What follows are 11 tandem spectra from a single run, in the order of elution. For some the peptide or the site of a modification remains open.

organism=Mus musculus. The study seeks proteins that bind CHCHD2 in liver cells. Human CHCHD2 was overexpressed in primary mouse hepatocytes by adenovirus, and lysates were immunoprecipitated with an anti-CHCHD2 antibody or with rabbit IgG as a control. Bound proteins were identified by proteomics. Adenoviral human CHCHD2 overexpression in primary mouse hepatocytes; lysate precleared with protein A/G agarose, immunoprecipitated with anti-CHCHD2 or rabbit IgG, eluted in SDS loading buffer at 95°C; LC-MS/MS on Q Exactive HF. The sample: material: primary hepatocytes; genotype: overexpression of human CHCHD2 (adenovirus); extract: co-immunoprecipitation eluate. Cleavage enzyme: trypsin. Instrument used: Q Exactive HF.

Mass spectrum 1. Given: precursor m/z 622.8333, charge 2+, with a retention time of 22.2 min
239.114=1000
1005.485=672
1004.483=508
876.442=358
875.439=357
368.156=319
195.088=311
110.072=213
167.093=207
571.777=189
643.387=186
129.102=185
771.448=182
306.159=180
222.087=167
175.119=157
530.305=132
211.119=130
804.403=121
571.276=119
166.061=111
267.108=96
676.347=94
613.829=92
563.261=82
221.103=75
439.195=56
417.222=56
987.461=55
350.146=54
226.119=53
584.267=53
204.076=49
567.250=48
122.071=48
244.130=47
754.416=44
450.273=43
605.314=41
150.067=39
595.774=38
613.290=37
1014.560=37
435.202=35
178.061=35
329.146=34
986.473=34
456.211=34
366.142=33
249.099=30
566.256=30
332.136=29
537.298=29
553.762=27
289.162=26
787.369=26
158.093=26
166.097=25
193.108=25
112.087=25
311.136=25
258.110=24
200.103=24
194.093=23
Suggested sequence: ETDKQILQNR - probable
Modified residues: none
Bond coverage: 8 of 9
Measured neutral mass: 1243.652 Da
Peak labels: y1 at 175.119 | y2 at 289.162 | y3 at 417.222 | y4 at 530.305 | y5 at 643.387 | y6 at 771.448 | y7^2+ at 450.273 | y8 at 1014.560 | y1-NH3 at 158.093 | y6-NH3 at 754.416 | b4-H2O at 456.211 | b5-H2O at 584.267 | prec-H2O^2+ at 613.829 | imm. R-NH3 at 112.087
Probable second peptide in the scan: THEAQIQEMR (2+), giving b2 at 239.114 | y2 at 306.159 | b3 at 368.156 | y3 at 435.202 | b4 at 439.195 | y4 at 563.261 | b5 at 567.250 | y5 at 676.347 | y6 at 804.403 | y7 at 875.439 | y8 at 1004.483

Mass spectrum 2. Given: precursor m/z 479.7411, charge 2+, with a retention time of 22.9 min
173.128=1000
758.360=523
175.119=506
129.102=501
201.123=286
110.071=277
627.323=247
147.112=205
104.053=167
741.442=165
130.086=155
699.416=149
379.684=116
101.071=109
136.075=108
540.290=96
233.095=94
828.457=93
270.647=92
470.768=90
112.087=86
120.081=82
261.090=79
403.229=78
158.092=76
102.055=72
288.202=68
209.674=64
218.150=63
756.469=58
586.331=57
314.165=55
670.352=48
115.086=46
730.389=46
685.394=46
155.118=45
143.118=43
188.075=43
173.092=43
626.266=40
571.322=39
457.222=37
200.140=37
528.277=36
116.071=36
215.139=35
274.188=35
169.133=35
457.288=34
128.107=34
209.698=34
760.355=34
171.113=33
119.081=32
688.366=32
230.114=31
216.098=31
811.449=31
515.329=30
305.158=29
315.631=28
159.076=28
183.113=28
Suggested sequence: TVMSHLDR - confident
Modified residues: none
Bond coverage: 5 of 7
Measured neutral mass: 957.468 Da
Peak labels: y1 at 175.119 | y3 at 403.229 | y4 at 540.290 | y4^2+ at 270.647 | y5 at 627.323 | y5^2+ at 314.165 | y6 at 758.360 | y6^2+ at 379.684 | b2 at 201.123 | y1-NH3 at 158.092 | y5-H2O^2+ at 305.158 | b2-H2O at 183.113 | a2 at 173.128 | imm. M at 104.053 | imm. H at 110.071 | imm. R-NH3 at 112.087

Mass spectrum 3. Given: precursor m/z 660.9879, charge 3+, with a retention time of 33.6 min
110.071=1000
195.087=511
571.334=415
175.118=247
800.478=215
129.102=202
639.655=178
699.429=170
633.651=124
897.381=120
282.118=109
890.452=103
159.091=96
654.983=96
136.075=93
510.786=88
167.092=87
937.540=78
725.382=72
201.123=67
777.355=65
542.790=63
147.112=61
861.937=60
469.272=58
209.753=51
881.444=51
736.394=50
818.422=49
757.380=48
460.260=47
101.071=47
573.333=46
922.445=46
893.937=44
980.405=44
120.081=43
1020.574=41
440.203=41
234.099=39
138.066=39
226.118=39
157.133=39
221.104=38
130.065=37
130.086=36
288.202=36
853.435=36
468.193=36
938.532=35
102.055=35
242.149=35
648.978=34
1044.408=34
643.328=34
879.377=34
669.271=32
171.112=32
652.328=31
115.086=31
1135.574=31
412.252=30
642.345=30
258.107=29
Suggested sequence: HGSWGSGLDM[+15.9949]HTKPWIR - confident
Modified residues: oxidation on M10
Bond coverage: 12 of 16
Measured neutral mass: 1979.942 Da
Peak labels: y1 at 175.118 | y2 at 288.202 | y4 at 571.334 | y5 at 699.429 | y6 at 800.478 | y7 at 937.540 | y7^2+ at 469.272 | y8^2+ at 542.790 | y13^2+ at 757.380 | y15^2+ at 893.937 | y16^2+ at 922.445 | b2 at 195.087 | b3 at 282.118 | b4 at 468.193 | b7 at 669.271 | b9 at 897.381 | b10 at 1044.408 | y7-H2O^2+ at 460.260 | y8-CH4SO at 1020.574 | y8-CH4SO^2+ at 510.786 | y13-CH4SO^2+ at 725.382 | y15-CH4SO^2+ at 861.937 | y16-CH4SO^2+ at 890.452 | b9-H2O at 879.377 | a2 at 167.092 | a4 at 440.203 | prec-CH4SO^3+ at 639.655 | prec-H2O^3+ at 654.983 | internal-GL at 171.112 | imm. H at 110.071 | imm. W at 159.091

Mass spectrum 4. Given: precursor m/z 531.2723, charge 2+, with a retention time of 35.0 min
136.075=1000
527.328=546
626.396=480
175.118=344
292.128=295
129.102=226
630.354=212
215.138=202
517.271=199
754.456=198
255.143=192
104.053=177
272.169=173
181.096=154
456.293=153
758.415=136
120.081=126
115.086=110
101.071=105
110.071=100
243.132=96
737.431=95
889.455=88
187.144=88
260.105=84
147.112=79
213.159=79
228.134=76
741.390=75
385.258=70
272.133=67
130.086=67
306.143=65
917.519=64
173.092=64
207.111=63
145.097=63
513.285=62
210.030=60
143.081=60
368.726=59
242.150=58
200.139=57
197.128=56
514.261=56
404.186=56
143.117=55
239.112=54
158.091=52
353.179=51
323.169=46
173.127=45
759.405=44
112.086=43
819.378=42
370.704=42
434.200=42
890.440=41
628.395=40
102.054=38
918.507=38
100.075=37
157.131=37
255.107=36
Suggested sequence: ATMQILNDR - confident
Modified residues: none
Bond coverage: 6 of 8
Measured neutral mass: 1060.530 Da
Peak labels: y1 at 175.118 | y3 at 404.186 | y4 at 517.271 | y5 at 630.354 | y6 at 758.415 | y7 at 889.455 | b2 at 173.092 | y1-NH3 at 158.091 | y2-H2O at 272.133 | y6-NH3 at 741.390 | y6-H2O^2+ at 370.704 | a2 at 145.097 | imm. Q at 101.071 | imm. M at 104.053 | imm. R-NH3 at 112.086
Probable second peptide in the scan: AAYQVAALPR (2+), giving b2 at 143.081 | y2 at 272.169 | b3 at 306.143 | y3 at 385.258 | b4 at 434.200 | y4 at 456.293 | y5 at 527.328 | y6 at 626.396 | y7 at 754.456 | y8 at 917.519

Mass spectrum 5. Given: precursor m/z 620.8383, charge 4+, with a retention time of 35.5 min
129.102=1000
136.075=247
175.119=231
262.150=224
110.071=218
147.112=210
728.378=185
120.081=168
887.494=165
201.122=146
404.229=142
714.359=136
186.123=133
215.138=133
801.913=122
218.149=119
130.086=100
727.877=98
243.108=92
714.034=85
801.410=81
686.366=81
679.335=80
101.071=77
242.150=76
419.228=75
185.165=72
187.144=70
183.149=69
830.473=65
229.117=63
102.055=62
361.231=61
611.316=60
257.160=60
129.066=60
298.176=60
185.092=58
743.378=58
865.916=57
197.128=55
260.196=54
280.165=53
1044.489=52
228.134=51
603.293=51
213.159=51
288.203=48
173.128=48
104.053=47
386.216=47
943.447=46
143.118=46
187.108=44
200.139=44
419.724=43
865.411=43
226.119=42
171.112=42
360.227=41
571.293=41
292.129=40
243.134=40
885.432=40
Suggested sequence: KLVPSLLEDKEYLDHQSGRPR - probable
Modified residues: none
Bond coverage: 6 of 20
Measured neutral mass: 2479.324 Da
Peak labels: y1 at 175.119 | y7^2+ at 419.228 | y11^2+ at 679.335 | y12^2+ at 743.378 | y14^2+ at 865.411 | y18^3+ at 714.034 | imm. Q at 101.071 | imm. E at 102.055 | imm. H at 110.071 | imm. Y at 136.075 | y14^2+ isotope at 865.916

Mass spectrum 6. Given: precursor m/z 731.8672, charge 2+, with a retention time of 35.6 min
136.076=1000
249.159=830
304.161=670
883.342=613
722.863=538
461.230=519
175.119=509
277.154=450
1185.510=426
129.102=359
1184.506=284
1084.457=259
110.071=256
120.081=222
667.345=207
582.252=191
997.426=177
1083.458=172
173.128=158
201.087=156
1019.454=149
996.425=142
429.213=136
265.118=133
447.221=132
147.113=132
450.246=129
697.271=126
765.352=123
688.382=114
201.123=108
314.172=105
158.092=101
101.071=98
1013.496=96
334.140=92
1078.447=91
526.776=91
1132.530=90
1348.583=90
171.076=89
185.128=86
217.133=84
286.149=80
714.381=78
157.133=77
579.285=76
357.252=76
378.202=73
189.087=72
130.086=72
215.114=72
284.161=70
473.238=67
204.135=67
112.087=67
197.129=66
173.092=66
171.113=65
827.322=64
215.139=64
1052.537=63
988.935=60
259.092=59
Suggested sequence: EALIDRGEEFAGR - confident
Modified residues: none
Bond coverage: 9 of 12
Measured neutral mass: 1461.720 Da
Peak labels: y1 at 175.119 | y4 at 450.246 | y5 at 579.285 | y7 at 765.352 | y8^2+ at 461.230 | y12^2+ at 667.345 | b2 at 201.087 | b3 at 314.172 | b7^2+ at 378.202 | b9 at 1013.496 | y1-NH3 at 158.092 | y2-NH3 at 215.114 | y3-NH3 at 286.149 | y9-NH3 at 1019.454 | y10-NH3 at 1132.530 | a2 at 173.092 | prec-H2O^2+ at 722.863 | imm. R-NH3 at 112.087 | imm. F at 120.081
Probable second peptide in the scan: IYTSIGEDYDER (2+), giving b2 at 277.154 | y2 at 304.161 | y4 at 582.252 | y7 at 883.342 | y8 at 996.425 | y9 at 1083.458 | y10 at 1184.506

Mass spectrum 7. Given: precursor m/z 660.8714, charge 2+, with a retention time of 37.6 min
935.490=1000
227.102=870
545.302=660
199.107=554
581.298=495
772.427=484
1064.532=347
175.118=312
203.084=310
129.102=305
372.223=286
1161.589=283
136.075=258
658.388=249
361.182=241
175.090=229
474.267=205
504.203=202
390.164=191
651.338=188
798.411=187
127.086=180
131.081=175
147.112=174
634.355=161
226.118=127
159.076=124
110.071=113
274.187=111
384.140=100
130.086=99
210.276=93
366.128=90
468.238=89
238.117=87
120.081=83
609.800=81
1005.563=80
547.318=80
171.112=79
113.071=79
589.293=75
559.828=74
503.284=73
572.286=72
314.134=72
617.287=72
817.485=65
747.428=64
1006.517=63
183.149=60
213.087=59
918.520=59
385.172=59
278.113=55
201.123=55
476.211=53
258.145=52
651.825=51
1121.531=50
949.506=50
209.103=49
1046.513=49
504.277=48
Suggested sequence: AMLSTGFKIPQK - probable
Modified residues: none
Bond coverage: 6 of 11
Measured neutral mass: 1319.728 Da
Peak labels: y1 at 147.112 | y3 at 372.223 | y7 at 817.485 | y8 at 918.520 | y9 at 1005.563 | y9^2+ at 503.284 | y10^2+ at 559.828 | b2 at 203.084 | b9 at 949.506 | y1-H2O at 129.102 | y1-NH3 at 130.086 | y2-NH3 at 258.145 | a2 at 175.090 | imm. F at 120.081
Probable second peptide in the scan: GTPEYNIALGER (2+), giving b2 at 159.076 | y1 at 175.118 | y3 at 361.182 | y4 at 474.267 | y5 at 545.302 | y6 at 658.388 | y7 at 772.427 | y8 at 935.490 | y9 at 1064.532

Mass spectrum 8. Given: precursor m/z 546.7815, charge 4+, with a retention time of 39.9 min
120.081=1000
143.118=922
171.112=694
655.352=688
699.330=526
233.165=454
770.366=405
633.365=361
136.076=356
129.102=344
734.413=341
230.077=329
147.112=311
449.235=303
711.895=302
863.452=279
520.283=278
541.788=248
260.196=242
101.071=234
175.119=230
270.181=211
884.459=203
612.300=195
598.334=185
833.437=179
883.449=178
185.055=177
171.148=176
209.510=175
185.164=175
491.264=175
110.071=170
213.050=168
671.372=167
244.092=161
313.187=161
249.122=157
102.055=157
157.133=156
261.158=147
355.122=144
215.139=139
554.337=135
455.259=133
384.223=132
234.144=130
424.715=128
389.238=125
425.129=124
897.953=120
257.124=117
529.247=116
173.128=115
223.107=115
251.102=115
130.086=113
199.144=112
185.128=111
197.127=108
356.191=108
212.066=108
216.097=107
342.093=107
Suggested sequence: LFEENEINLTHIESRPSR - confident
Modified residues: none
Bond coverage: 9 of 17
Measured neutral mass: 2183.097 Da
Peak labels: y1 at 175.119 | y8^2+ at 491.264 | y9^2+ at 541.788 | y10^2+ at 598.334 | y11^2+ at 655.352 | y12^2+ at 711.895 | y14^2+ at 833.437 | y15^2+ at 897.953 | b2 at 261.158 | a2 at 233.165 | imm. E at 102.055 | imm. H at 110.071 | imm. F at 120.081

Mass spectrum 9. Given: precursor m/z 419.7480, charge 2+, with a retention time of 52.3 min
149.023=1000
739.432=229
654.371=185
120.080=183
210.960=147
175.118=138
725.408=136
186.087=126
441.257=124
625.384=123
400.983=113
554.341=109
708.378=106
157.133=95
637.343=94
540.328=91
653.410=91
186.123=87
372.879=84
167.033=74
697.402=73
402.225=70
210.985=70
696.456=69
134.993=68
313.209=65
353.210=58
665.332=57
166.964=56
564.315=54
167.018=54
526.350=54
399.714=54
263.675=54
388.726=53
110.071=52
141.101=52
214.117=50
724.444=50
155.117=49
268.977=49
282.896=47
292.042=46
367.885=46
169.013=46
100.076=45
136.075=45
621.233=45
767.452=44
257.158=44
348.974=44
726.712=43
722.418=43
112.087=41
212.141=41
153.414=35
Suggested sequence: VNHSLLR - possible / IALHTQR - unlikely
More than one peptide fits the precursor and some of the fragments.
Measured neutral mass: 837.481 Da
Peak labels (top candidate): y1 at 175.118 | y5 at 625.384 | y6 at 739.432 | b2 at 214.117 | a2 at 186.123 | imm. H at 110.071 | imm. R-NH3 at 112.087

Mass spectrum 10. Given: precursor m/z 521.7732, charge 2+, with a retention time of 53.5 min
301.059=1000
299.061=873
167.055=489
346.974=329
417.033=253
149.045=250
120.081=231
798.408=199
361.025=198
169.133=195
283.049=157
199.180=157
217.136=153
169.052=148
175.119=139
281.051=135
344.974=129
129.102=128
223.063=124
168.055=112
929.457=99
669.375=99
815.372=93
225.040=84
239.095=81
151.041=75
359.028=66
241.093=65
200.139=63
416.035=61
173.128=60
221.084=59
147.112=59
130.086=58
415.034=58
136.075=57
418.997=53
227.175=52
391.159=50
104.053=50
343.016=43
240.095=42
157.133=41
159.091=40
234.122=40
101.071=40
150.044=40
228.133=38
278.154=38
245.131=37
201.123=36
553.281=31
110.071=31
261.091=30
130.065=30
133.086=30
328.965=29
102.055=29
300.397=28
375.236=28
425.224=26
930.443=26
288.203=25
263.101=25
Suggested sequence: IMEFFSLR - probable
Modified residues: none
Bond coverage: 6 of 7
Measured neutral mass: 1041.532 Da
Peak labels: y1 at 175.119 | y2 at 288.203 | y3 at 375.236 | y5 at 669.375 | y6 at 798.408 | y7 at 929.457 | b2 at 245.131 | a2 at 217.136 | imm. E at 102.055 | imm. M at 104.053 | imm. F at 120.081

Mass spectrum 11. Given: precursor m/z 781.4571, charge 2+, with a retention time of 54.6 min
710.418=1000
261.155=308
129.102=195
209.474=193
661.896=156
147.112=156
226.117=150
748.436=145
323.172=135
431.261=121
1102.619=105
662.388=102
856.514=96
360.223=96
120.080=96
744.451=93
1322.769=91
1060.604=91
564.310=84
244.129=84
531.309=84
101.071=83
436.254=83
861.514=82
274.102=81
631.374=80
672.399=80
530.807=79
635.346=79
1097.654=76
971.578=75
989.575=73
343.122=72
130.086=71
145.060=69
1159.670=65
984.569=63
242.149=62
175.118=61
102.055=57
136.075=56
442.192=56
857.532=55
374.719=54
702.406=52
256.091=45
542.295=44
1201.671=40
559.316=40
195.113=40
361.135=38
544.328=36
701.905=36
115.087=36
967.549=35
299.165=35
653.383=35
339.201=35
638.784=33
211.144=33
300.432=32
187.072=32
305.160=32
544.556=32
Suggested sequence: AAPPQLQALLQAVNK - confident
Modified residues: none
Bond coverage: 11 of 14
Measured neutral mass: 1560.900 Da
Peak labels: y1 at 147.112 | y2 at 261.155 | y3 at 360.223 | y4 at 431.261 | y5 at 559.316 | y6 at 672.399 | y8 at 856.514 | y9 at 984.569 | y10 at 1097.654 | y12 at 1322.769 | y12^2+ at 661.896 | y13^2+ at 710.418 | y1-H2O at 129.102 | y1-NH3 at 130.086 | y2-NH3 at 244.129 | y5-NH3 at 542.295 | y9-NH3 at 967.549 | y12-NH3^2+ at 653.383 | y13-NH3^2+ at 701.905 | a2 at 115.087 | internal-PP at 195.113 | internal-PQ at 226.117 | internal-QL at 242.149 | internal-PPQ at 323.172 | internal-PQL at 339.201 | internal-PPQL at 436.254 | internal-PPQLQ at 564.310 | internal-PPQLQA at 635.346 | imm. Q at 101.071 | y13-NH3^2+ isotope at 702.406